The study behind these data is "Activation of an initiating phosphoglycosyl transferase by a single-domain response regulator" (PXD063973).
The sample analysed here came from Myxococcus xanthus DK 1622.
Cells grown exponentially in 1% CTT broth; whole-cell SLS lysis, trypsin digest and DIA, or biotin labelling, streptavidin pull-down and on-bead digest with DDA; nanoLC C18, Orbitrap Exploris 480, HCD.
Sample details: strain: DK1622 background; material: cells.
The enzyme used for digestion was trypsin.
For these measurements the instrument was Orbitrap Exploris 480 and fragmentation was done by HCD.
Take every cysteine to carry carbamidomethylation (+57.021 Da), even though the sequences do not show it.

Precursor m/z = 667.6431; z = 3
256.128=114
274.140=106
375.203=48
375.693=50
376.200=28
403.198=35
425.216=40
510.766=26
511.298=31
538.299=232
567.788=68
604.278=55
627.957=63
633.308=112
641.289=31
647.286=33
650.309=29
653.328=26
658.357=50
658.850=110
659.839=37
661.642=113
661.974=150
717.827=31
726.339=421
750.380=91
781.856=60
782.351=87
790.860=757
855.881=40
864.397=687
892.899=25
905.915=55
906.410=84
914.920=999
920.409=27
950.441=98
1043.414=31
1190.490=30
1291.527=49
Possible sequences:
1. TATFEDAMNRNPDLSYR, 0.99
Mods: none | Formula: C84H129N25O30S | Cleavages seen: 12 of 16 | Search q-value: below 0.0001 | Species: Myxococcus xanthus | Precursor neutral mass: 1999.907 Da
Peak annotations:
- b3-H2O, 256.128
- b3, 274.140
- y6²⁺, 375.693
- b4-H2O, 403.198
- y3, 425.216
- y8²⁺, 510.766
- y4, 538.299
- y9²⁺, 567.788
- y10²⁺, 633.308
- y5, 653.328
- prec-H2O³⁺, 661.642
- prec-NH3³⁺, 661.974
- y12-NH3²⁺, 717.827
- y12²⁺, 726.339
- y6, 750.380
- y13-H2O²⁺, 781.856
- y13-NH3²⁺, 782.351
- y13²⁺, 790.860
- y14-NH3²⁺, 855.881
- y14²⁺, 864.397
- y15-H2O²⁺, 905.915
- y15-NH3²⁺, 906.410
- y15²⁺, 914.920
- y16²⁺, 950.441